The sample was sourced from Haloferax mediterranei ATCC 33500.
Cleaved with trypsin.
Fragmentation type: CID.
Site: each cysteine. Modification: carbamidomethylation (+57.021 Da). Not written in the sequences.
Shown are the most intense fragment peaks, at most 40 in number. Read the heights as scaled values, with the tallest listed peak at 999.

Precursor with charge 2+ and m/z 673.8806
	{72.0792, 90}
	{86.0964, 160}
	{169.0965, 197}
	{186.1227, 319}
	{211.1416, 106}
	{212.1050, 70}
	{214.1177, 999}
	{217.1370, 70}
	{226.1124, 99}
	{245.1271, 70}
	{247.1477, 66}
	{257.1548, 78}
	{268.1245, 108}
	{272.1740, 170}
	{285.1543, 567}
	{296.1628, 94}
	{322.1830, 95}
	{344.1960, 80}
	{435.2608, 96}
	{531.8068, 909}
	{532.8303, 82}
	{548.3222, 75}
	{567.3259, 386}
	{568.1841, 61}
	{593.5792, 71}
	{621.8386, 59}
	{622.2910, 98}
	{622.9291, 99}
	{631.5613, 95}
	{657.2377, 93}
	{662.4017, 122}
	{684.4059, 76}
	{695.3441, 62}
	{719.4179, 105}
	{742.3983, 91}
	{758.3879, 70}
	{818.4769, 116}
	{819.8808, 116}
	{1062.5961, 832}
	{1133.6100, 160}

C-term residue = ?
R (arginine).

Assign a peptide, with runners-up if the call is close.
{"NVAPFVGNLIFR": 0.99}

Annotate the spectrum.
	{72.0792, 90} [immonium V]
	{86.0964, 160} [immonium L/I]
	{169.0965, 197} [AP internal]
	{186.1227, 319} [a2]
	{211.1416, 106} [?]
	{212.1050, 70} [?]
	{214.1177, 999} [b2]
	{217.1370, 70} [?]
	{226.1124, 99} [?]
	{245.1271, 70} [PF internal]
	{247.1477, 66} [?]
	{257.1548, 78} [?]
	{268.1245, 108} [b3-NH3]
	{272.1740, 170} [?]
	{285.1543, 567} [b3]
	{296.1628, 94} [?]
	{322.1830, 95} [y2]
	{344.1960, 80} [PFV internal]
	{435.2608, 96} [?]
	{531.8068, 909} [y9 2+]
	{532.8303, 82} [?]
	{548.3222, 75} [?]
	{567.3259, 386} [y10 2+]
	{568.1841, 61} [?]
	{593.5792, 71} [?]
	{621.8386, 59} [?]
	{622.2910, 98} [?]
	{622.9291, 99} [?]
	{631.5613, 95} [?]
	{657.2377, 93} [?]
	{662.4017, 122} [y5]
	{684.4059, 76} [?]
	{695.3441, 62} [?]
	{719.4179, 105} [y6]
	{742.3983, 91} [?]
	{758.3879, 70} [?]
	{818.4769, 116} [y7]
	{819.8808, 116} [?]
	{1062.5961, 832} [y9]
	{1133.6100, 160} [?]

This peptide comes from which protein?
Fe3+-hydroxamate ABC transporter substrate-binding protein (HFX_1529, I3R4S6), residues 183 to 194.